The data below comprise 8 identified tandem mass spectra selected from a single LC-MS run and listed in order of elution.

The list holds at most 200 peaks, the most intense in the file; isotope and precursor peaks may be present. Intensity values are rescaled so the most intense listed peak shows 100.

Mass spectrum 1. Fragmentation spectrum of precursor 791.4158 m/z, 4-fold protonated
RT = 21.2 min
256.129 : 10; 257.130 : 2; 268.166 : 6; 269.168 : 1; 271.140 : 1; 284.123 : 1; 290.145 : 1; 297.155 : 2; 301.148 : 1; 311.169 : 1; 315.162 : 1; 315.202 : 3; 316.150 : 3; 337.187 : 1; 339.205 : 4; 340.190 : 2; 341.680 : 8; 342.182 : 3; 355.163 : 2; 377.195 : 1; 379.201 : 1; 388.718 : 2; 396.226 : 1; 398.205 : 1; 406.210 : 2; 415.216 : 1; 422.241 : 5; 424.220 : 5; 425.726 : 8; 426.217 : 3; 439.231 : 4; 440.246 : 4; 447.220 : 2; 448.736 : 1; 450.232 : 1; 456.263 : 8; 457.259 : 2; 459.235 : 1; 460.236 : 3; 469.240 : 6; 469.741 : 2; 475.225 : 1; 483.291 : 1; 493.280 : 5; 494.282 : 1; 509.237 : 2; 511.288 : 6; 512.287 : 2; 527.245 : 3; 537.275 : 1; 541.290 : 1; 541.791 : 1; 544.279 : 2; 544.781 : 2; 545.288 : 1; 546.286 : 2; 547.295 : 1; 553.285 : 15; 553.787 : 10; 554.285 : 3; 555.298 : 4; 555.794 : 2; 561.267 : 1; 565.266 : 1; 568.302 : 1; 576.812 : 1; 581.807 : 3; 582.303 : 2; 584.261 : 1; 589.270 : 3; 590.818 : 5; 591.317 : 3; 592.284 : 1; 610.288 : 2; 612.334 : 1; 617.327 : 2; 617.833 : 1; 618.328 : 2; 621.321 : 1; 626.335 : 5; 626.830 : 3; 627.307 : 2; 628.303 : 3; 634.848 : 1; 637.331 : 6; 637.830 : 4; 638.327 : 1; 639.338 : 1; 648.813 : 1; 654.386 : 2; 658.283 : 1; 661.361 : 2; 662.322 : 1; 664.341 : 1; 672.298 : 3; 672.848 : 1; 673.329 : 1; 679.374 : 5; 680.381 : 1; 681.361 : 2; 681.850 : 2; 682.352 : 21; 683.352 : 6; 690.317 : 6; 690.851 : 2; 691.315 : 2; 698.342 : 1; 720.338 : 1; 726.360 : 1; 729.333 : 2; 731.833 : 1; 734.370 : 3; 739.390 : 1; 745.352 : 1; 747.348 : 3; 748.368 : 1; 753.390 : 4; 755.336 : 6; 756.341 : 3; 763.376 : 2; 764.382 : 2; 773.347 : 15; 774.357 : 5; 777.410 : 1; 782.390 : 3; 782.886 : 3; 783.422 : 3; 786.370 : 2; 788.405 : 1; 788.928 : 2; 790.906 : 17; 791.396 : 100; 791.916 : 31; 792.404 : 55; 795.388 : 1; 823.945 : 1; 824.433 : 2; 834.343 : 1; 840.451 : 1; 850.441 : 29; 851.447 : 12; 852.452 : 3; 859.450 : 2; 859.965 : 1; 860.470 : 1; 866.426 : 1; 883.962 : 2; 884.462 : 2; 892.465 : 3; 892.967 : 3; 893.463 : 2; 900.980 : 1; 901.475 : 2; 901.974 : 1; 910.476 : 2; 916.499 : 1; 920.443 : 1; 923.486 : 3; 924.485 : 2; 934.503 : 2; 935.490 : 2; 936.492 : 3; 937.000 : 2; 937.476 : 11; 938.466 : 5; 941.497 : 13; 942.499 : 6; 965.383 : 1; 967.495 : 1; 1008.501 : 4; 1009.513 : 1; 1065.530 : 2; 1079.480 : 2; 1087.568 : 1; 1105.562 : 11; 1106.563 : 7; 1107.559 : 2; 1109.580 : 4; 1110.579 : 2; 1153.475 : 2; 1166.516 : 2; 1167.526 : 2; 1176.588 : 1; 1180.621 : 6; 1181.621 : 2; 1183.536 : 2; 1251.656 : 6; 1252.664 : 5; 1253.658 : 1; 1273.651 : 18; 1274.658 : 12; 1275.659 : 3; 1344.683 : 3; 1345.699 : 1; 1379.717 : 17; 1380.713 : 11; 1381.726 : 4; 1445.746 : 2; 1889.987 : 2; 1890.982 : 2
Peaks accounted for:
ion	m/z
y4	456.263
y6 +PE	682.352
y6²⁺	341.680
y7 +A	753.390
y7²⁺	377.195
y8 +P	850.441
y8²⁺	425.726
y9 +S	937.476
y9²⁺	469.240
y10 +A	1008.501
y11 +P	1105.562
y11²⁺	553.285
y12 +A	1176.588
y13 +P	1273.651
y13²⁺	637.331
y14 +A	1344.683
y14²⁺	672.848
y15 +T	1445.746
y19²⁺	892.465
b3 +KSV	315.202
b6 +PLE	654.386
b7 +E	783.422
b8 +G	840.451
b9 +T	941.497
b11 +PA	1109.580
b11²⁺	555.298
b12 +A	1180.621
b12²⁺	590.818
b13 +A	1251.656
b13²⁺	626.335
b14 +Q	1379.717
b17²⁺ +PVA	823.945
b18²⁺ +A	859.450
b20 +TA	1889.987
y4-NH3	439.231
y6-H2O	664.341
y9-NH3	920.443
y9-H2O²⁺	460.236
y11-H2O	1087.568
y11-H2O²⁺	544.279
y11-NH3²⁺	544.781
y19-NH3²⁺	883.962
b9-H2O	923.486
b11-H2O²⁺	546.286
b12-H2O²⁺	581.807
b13-H2O²⁺	617.327
b14-H2O²⁺	681.361
b14-NH3²⁺	681.850
b19-H2O²⁺	900.980
b19-NH3²⁺	901.475
b20-H2O²⁺	936.492
internal-GTP	256.129
internal-PVA	268.166
internal-AAQ	271.140
internal-AQP	297.155
internal-PAAA	311.169
internal-APAP	337.187
internal-PVAA	339.205
internal-AQPV	396.226
internal-PAPAS	424.220
internal-PVAATA	511.288
internal-GTP isotope	257.130
internal-PVA isotope	269.168
y6²⁺ isotope	342.182
y9²⁺ isotope	469.741
internal-PVAATA isotope	512.287
y11-NH3²⁺ isotope	545.288
y11²⁺ isotope	553.787
y11²⁺ 2nd isotope	554.285
b11²⁺ isotope	555.794
b12-H2O²⁺ isotope	582.303
b12²⁺ isotope	591.317
b13-H2O²⁺ isotope	617.833
b13²⁺ isotope	626.830
y13²⁺ isotope	637.830
y13²⁺ 2nd isotope	638.327
y6 isotope	683.352
y8 isotope	851.447
y8 2nd isotope	852.452
y19-NH3²⁺ isotope	884.462
y19²⁺ isotope	892.967
y19²⁺ 2nd isotope	893.463
b19-NH3²⁺ isotope	901.974
b9-H2O isotope	924.485
b20-H2O²⁺ isotope	937.000
b9 isotope	942.499
y10 isotope	1009.513
y11 isotope	1106.563
y11 2nd isotope	1107.559
b11 isotope	1110.579
b12 isotope	1181.621
b13 isotope	1252.664
b13 2nd isotope	1253.658
y13 isotope	1274.658
y13 2nd isotope	1275.659
b14 isotope	1380.713
b14 2nd isotope	1381.726
b20 isotope	1890.982
Rank 1: KSVPLEEGTPAAAQPVAATAPAPASPAPEPSPR - 99%
Calculated monoisotopic mass: 3161.6357 Da
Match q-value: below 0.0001
Observed mass: 3161.634 Da

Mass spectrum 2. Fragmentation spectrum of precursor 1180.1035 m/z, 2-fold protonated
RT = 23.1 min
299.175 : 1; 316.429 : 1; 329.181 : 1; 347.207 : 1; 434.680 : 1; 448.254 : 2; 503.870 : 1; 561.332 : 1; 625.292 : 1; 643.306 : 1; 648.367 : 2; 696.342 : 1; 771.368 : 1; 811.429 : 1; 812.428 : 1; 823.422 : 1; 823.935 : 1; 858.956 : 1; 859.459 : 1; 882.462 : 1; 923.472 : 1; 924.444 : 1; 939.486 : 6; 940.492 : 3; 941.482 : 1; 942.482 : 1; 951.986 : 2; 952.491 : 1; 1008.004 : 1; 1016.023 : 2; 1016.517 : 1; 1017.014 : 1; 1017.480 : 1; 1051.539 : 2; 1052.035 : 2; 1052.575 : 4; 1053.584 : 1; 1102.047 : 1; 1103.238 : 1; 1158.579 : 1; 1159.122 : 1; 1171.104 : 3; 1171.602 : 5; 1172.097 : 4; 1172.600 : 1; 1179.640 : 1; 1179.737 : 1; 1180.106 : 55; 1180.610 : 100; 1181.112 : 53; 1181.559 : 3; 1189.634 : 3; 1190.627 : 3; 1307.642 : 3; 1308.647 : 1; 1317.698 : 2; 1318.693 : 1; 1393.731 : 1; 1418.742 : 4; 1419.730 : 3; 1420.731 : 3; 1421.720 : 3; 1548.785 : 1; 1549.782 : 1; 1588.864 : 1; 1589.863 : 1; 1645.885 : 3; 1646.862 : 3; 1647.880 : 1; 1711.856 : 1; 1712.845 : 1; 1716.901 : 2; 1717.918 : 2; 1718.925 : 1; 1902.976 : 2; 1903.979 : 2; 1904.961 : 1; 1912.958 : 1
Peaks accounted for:
ion	m/z
y3 +TAR	347.207
y4 +T	448.254
y5 +I	561.332
y6 +S	648.367
y7 +Y	811.429
y8 +A	882.462
y9 +G	939.486
y10 +I	1052.575
y11 +H	1189.634
y12 +Q	1317.698
y13 +T	1418.742
y15 +GI	1588.864
y16 +G	1645.885
y16²⁺	823.422
y17 +A	1716.901
y17²⁺	858.956
y18²⁺ +E	923.472
y19 +G	1902.976
y19²⁺	951.986
y20²⁺ +Q	1016.023
y21²⁺ +A	1051.539
b4	329.181
b7 +QGE	643.306
b9 +AG	771.368
b11 +GI	941.482
b14 +TQH	1307.642
b15 +I	1420.731
b17 +GA	1548.785
b18 +Y	1711.856
b7-H2O	625.292
b8-H2O	696.342
b11-NH3	924.444
prec-H2O²⁺	1171.104
prec-NH3²⁺	1171.602
prec²⁺	1180.106
y17²⁺ isotope	859.459
y9 isotope	940.492
b11 isotope	942.482
y19²⁺ isotope	952.491
y20²⁺ isotope	1016.517
y20²⁺ 2nd isotope	1017.014
y21²⁺ isotope	1052.035
y10 isotope	1053.584
prec-NH3²⁺ isotope	1172.097
prec-NH3²⁺ 2nd isotope	1172.600
prec²⁺ isotope	1180.610
prec²⁺ 2nd isotope	1181.112
y11 isotope	1190.627
b14 isotope	1308.647
y12 isotope	1318.693
b17 isotope	1549.782
y15 isotope	1589.863
b18 isotope	1712.845
y17 isotope	1717.918
y17 2nd isotope	1718.925
y19 isotope	1903.979
Rank 1: ASVAQGEAGGITQHIGAYSITTAR - 99%
Calculated monoisotopic mass: 2358.1928 Da
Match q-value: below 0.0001
Observed mass: 2358.192 Da

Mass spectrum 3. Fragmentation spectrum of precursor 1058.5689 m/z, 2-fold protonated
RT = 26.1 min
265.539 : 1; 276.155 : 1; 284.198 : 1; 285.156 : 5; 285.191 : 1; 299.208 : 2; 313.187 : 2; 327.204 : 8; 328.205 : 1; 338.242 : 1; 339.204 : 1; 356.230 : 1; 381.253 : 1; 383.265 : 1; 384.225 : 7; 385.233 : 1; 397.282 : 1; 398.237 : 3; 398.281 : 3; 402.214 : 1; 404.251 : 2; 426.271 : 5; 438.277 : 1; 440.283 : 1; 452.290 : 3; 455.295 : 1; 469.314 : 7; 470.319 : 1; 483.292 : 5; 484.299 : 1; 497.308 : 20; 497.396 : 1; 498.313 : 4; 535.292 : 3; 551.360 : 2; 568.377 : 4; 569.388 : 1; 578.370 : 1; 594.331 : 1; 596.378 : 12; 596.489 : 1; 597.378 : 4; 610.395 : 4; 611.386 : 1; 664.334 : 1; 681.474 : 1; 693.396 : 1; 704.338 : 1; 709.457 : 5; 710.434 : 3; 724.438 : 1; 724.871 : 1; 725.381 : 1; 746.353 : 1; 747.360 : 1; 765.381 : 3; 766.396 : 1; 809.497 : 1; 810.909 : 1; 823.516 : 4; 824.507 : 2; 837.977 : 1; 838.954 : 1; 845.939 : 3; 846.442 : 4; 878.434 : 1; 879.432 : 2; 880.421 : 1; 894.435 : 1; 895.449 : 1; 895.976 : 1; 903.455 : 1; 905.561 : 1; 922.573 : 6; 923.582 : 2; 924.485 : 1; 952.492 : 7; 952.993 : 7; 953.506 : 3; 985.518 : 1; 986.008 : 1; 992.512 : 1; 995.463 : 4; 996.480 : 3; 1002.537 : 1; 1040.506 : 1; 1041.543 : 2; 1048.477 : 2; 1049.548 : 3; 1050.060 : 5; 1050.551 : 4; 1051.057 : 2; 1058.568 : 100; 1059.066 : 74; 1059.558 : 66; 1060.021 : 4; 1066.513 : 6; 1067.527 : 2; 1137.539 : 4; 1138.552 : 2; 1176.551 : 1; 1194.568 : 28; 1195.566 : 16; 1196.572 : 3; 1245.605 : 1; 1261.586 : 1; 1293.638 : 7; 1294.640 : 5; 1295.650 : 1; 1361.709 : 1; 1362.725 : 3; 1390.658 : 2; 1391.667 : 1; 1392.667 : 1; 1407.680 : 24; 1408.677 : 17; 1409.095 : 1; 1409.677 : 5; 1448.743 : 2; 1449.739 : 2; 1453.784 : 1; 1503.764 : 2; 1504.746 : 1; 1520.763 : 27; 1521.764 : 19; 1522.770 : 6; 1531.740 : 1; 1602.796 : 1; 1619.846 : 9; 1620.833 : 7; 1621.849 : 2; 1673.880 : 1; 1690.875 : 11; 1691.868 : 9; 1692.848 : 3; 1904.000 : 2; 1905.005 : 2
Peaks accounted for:
ion	m/z
y2 +EK	276.155
y3 +K	404.251
y4 +M	535.292
y5 +E	664.334
y6 +T	765.381
y9 +ATE	1066.513
y10 +A	1137.539
y11 +G	1194.568
y12 +V	1293.638
y13 +N	1407.680
y13²⁺	704.338
y14 +I	1520.763
y15 +V	1619.846
y16 +A	1690.875
y16²⁺	845.939
y19²⁺ +GGV	952.492
b4	327.204
b5 +V	426.271
b6 +A	497.308
b7 +V	596.378
b8 +I	709.457
b10 +NV	922.573
b20²⁺	985.518
y11-H2O	1176.551
y13-NH3	1390.658
y15-NH3	1602.796
b7-H2O	578.370
a4	299.208
a6	469.314
prec-NH3²⁺	1050.060
prec²⁺	1058.568
internal-AVI	284.198
internal-GGVA	285.156
internal-VGGV	313.187
internal-VAVI	383.265
internal-INVG	384.225
internal-AVIN	398.237
b4 isotope	328.205
a6 isotope	470.319
b6 isotope	498.313
b7 isotope	597.378
y16²⁺ isotope	846.442
b10 isotope	923.582
y19²⁺ isotope	952.993
prec²⁺ isotope	1059.066
prec²⁺ 2nd isotope	1059.558
y10 isotope	1138.552
y11 isotope	1195.566
y11 2nd isotope	1196.572
y12 isotope	1294.640
y12 2nd isotope	1295.650
y13-NH3 isotope	1391.667
y13-NH3 2nd isotope	1392.667
y13 isotope	1408.677
y13 2nd isotope	1409.677
y14 isotope	1521.764
y14 2nd isotope	1522.770
y16 isotope	1691.868
Rank 1: LVGGVAVINVGAATETEMKEK - 99%
Calculated monoisotopic mass: 2115.1246 Da
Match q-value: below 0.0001
Observed mass: 2115.123 Da

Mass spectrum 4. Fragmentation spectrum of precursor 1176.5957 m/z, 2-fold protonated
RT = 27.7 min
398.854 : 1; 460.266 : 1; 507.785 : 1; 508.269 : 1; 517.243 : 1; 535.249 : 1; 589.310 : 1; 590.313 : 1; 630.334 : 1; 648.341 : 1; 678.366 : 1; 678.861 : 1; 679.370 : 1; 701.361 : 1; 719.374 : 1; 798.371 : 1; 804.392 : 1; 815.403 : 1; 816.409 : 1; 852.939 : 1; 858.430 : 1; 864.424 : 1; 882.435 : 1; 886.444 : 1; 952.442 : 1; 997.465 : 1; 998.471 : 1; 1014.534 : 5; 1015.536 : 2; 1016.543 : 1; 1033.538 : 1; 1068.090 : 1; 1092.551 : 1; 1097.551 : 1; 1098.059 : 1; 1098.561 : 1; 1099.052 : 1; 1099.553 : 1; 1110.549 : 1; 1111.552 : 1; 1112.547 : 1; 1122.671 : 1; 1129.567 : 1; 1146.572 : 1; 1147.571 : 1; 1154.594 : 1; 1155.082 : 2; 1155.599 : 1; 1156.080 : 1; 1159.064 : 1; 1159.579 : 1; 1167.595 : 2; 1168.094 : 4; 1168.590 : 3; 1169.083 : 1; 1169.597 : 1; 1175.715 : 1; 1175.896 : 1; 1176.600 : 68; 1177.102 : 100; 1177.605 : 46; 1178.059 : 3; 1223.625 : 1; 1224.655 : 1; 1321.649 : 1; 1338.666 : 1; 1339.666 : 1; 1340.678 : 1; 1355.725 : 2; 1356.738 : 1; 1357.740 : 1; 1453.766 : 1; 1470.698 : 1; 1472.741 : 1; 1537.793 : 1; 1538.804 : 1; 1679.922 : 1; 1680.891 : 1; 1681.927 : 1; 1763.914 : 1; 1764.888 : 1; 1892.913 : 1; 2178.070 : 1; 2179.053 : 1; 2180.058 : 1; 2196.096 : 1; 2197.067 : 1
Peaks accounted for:
ion	m/z
y3 +RER	460.266
y4 +E	589.310
y6 +PE	815.403
y7 +A	886.444
y8 +K	1014.534
y9 +D	1129.567
y11 +LI	1355.725
y11²⁺	678.366
y14²⁺ +AYD	852.939
y17²⁺ +TFL	1033.538
y19²⁺ +GA	1097.551
b6	535.249
b7 +L	648.341
b8 +A	719.374
b9 +Y	882.435
b10 +D	997.465
b11 +L	1110.549
b12 +I	1223.625
b13 +D	1338.666
b15 +KA	1537.793
b17 +PE	1763.914
b18 +E	1892.913
b20 +RE	2178.070
y6-NH3	798.371
y10-H2O	1224.655
b6-H2O	517.243
b7-H2O	630.334
b8-H2O	701.361
b9-H2O	864.424
b11-H2O	1092.551
prec-H2O²⁺	1167.595
prec-NH3²⁺	1168.094
prec²⁺	1176.600
y4 isotope	590.313
y6 isotope	816.409
b10 isotope	998.471
y8 isotope	1015.536
y8 2nd isotope	1016.543
y19²⁺ isotope	1098.059
y19²⁺ 2nd isotope	1098.561
b11 isotope	1111.552
b11 2nd isotope	1112.547
prec-NH3²⁺ isotope	1168.590
prec-NH3²⁺ 2nd isotope	1169.083
prec²⁺ isotope	1177.102
prec²⁺ 2nd isotope	1177.605
b13 isotope	1339.666
b13 2nd isotope	1340.678
y11 isotope	1356.738
y11 2nd isotope	1357.740
b15 isotope	1538.804
Rank 1: TGGATFLAYDLIDKAPEERER - 99%
Calculated monoisotopic mass: 2351.1757 Da
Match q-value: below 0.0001
Observed mass: 2351.177 Da

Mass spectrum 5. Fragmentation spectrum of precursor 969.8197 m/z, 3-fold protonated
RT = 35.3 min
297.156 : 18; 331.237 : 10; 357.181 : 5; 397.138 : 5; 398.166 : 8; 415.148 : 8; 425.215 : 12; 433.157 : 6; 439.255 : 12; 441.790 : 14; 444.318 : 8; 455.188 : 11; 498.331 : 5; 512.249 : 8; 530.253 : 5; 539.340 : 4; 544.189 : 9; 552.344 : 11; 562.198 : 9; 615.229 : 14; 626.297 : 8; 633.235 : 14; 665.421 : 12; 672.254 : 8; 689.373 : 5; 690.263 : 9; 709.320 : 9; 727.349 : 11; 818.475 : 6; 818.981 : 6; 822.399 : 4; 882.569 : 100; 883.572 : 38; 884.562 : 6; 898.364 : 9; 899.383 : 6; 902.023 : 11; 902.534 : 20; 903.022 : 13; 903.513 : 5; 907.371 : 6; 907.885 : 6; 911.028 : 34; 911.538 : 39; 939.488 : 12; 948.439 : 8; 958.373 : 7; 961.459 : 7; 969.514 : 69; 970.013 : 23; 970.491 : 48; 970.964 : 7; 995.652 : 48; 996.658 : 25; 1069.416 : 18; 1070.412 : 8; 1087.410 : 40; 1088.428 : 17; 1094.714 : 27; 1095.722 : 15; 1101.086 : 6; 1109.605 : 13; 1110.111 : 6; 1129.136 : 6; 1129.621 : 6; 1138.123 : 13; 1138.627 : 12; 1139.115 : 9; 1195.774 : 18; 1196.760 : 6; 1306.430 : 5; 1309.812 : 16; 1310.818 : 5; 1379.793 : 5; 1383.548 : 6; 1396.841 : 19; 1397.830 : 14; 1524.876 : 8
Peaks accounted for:
ion	m/z
y3 +IAK	331.237
y4 +I	444.318
y8	882.569
y8²⁺	441.790
y9 +I	995.652
y9²⁺	498.331
y10 +V	1094.714
y11 +T	1195.774
y12 +N	1309.812
y13 +S	1396.841
y14 +Q	1524.876
y17²⁺ +PAQ	911.028
y21²⁺	1109.605
y22²⁺ +G	1138.123
b4	433.157
b5 +E	562.198
b6 +A	633.235
b7 +G	690.263
b11	1087.410
b14 +PAQ	1383.548
y10-NH3²⁺	539.340
y13-NH3	1379.793
y15-NH3²⁺	818.475
y17-H2O²⁺	902.023
y21-NH3²⁺	1101.086
y22-H2O²⁺	1129.136
y22-NH3²⁺	1129.621
b4-H2O	415.148
b5-H2O	544.189
b6-H2O	615.229
b7-H2O	672.254
b11-H2O	1069.416
internal-QPA	297.156
internal-PDGQ	398.166
internal-QPAQ	425.215
internal-IPVE	439.255
internal-PAQQS	512.249
internal-PVELI	552.344
internal-PVELII	665.421
y15-NH3²⁺ isotope	818.981
y8 isotope	883.572
y9 isotope	996.658
b11-H2O isotope	1070.412
y10 isotope	1095.722
y21²⁺ isotope	1110.111
y22²⁺ isotope	1138.627
y12 isotope	1310.818
Rank 1: ETSDEAGPDGQPAQQSNTVIPVELIIAK - 99%
Calculated monoisotopic mass: 2906.4509 Da
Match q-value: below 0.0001
Observed mass: 2906.437 Da

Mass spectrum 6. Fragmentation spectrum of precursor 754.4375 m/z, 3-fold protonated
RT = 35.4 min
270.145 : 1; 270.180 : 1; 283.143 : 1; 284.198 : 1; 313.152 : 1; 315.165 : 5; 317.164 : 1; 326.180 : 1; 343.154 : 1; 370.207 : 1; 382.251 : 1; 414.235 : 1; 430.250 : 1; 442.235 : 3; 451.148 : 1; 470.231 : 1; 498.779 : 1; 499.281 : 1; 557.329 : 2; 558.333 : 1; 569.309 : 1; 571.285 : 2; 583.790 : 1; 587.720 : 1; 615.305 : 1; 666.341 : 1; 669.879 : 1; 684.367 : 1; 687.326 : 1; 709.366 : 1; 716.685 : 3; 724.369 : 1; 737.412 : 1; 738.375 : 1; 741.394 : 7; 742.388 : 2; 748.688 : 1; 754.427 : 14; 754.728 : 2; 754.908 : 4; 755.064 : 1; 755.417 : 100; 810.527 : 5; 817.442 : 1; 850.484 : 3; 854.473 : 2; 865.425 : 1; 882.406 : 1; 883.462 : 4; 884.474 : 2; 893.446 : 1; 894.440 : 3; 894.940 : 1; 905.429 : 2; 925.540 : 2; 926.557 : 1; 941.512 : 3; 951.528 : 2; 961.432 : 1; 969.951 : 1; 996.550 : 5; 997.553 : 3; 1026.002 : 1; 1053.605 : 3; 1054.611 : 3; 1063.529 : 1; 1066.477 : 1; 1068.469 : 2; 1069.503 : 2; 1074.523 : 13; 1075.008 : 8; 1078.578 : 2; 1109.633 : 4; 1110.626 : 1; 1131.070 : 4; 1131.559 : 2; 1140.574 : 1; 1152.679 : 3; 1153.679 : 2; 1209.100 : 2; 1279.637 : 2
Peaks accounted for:
ion	m/z
y8	810.527
y9 +D	925.540
y10 +Q	1053.605
y11 +V	1152.679
b9	883.462
b9²⁺	442.235
b10 +L	996.550
b10²⁺	498.779
b11 +I	1109.633
internal-ALV	284.198
b10²⁺ isotope	499.281
b10 isotope	997.553
y10 isotope	1054.611
y11 isotope	1153.679
Rank 1: RIAEAGVDALIVQDPAIALVAR - 90%
Calculated monoisotopic mass: 2260.2903 Da
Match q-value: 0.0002
Observed mass: 2260.291 Da

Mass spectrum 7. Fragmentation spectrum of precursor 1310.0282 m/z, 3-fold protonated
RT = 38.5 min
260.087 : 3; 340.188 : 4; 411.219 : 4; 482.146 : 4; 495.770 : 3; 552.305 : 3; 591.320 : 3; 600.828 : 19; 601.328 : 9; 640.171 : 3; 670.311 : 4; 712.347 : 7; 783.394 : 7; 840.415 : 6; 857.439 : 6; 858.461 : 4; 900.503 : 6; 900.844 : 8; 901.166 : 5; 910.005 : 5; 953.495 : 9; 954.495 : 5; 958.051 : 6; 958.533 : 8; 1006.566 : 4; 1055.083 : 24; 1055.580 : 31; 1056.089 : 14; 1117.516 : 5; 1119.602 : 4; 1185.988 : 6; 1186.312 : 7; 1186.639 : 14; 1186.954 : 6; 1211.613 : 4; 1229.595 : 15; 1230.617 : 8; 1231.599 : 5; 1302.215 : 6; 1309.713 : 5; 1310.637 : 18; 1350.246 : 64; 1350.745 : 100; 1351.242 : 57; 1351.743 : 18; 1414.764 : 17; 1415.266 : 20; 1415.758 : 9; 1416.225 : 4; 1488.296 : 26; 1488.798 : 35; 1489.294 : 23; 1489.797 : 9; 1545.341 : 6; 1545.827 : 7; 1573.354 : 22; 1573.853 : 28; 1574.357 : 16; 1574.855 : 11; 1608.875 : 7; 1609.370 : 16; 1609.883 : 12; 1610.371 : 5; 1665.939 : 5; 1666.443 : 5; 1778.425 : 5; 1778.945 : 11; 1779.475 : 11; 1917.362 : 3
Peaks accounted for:
ion	m/z
y10²⁺	552.305
y11²⁺ +P	600.828
y19²⁺	958.051
y20²⁺ +P	1006.566
y21²⁺ +P	1055.083
y22²⁺ +E	1119.602
y27²⁺	1350.246
y28²⁺ +E	1414.764
y29²⁺ +F	1488.296
y31²⁺ +GL	1573.354
y32²⁺ +A	1608.875
y35²⁺ +PEL	1778.425
b3 +GSD	260.087
b7	712.347
b8 +A	783.394
b9 +G	840.415
b10 +L	953.495
b12 +FE	1229.595
y18-H2O²⁺	900.503
b12-H2O	1211.613
internal-IPE	340.188
y11²⁺ isotope	601.328
b10 isotope	954.495
y21²⁺ isotope	1055.580
y21²⁺ 2nd isotope	1056.089
y27²⁺ isotope	1350.745
y27²⁺ 2nd isotope	1351.242
y27²⁺ 3rd isotope	1351.743
y28²⁺ isotope	1415.266
y28²⁺ 2nd isotope	1415.758
y29²⁺ isotope	1488.798
y29²⁺ 2nd isotope	1489.294
y29²⁺ 3rd isotope	1489.797
y31²⁺ isotope	1573.853
y31²⁺ 2nd isotope	1574.357
y31²⁺ 3rd isotope	1574.855
y32²⁺ isotope	1609.370
y32²⁺ 2nd isotope	1609.883
y32²⁺ 3rd isotope	1610.371
Rank 1: GSDIPELAGLFEPPPAVEPPPPPPAIAAPPPPEPARPSR - 90%
Calculated monoisotopic mass: 3927.0571 Da
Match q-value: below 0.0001
Observed mass: 3927.063 Da

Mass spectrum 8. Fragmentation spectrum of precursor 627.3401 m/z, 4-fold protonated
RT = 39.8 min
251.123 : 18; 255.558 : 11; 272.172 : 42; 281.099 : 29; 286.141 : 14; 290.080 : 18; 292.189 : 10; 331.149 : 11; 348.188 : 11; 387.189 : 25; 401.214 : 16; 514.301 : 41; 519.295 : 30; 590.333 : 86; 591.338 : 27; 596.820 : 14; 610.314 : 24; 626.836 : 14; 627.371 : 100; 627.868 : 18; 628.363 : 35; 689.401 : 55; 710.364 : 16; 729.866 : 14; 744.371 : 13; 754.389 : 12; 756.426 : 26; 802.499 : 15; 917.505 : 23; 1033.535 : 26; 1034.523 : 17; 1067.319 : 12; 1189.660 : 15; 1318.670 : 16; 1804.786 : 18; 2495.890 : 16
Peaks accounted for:
ion	m/z
y4	519.295
y5 +A	590.333
y6 +V	689.401
y7 +L	802.499
y8 +D	917.505
b9	1033.535
b10²⁺ +W	610.314
b11 +V	1318.670
b12²⁺ +T	710.364
b13-H2O²⁺	729.866
internal-GLD	286.141
internal-TGLD	387.189
y5 isotope	591.338
Rank 1: LQVEHPVTEWVTGLDLVAMQIK - 90%
Calculated monoisotopic mass: 2505.3301 Da
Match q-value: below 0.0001
Observed mass: 2505.331 Da

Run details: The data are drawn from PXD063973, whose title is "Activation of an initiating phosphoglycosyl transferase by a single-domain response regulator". Organism of origin: Myxococcus xanthus DK 1622. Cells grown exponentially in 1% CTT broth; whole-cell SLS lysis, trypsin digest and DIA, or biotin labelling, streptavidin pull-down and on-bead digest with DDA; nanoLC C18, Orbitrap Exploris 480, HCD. Recorded for this sample: strain: DK1622 background; material: cells. Protease: trypsin. Fragmentation: HCD; instrument: Orbitrap Exploris 480.